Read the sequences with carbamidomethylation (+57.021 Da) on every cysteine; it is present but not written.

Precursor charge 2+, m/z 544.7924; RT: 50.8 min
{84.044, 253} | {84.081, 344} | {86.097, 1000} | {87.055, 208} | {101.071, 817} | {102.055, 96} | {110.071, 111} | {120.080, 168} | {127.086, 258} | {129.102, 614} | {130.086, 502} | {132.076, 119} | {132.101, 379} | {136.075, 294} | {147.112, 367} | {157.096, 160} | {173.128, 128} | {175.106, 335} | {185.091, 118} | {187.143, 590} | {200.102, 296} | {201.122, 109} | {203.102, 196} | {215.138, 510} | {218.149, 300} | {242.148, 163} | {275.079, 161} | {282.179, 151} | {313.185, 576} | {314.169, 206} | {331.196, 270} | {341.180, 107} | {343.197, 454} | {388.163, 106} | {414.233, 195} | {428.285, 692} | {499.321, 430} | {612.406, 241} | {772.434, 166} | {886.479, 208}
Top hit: TTNCLAPLAK, 90%; else TTNCLAPIAK, 10%
The I/L forms fit the peaks equally well.
Calculated monoisotopic mass: 1087.5696 Da; Backbone bonds with an ion: 7 of 9; Measured neutral mass: 1087.570 Da
Labelled peaks for the leading candidate: 147.112 [y1] | 218.149 [y2] | 428.285 [y4] | 499.321 [y5] | 612.406 [y6] | 772.434 [y7] | 886.479 [y8] | 203.102 [b2] | 129.102 [y1-H2O] | 130.086 [y1-NH3] | 201.122 [y2-NH3] | 185.091 [b2-H2O] | 175.106 [a2] | 282.179 [internal LAP] | 388.163 [internal NCL] | 84.081 [imm. K-NH3] | 86.097 [imm. L/I] | 87.055 [imm. N]

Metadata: Calculus (<10 mg) decalcified with EDTA (Tryps-IN protocol); EDTA supernatant and washed pellet fractions digested with trypsin and Lys-C, C18 StageTip cleanup; LC-MS/MS on Orbitrap Q Exactive Plus. Proteins were cut into peptides with trypsin. MS instrument: Q Exactive Plus | fragmentation: HCD.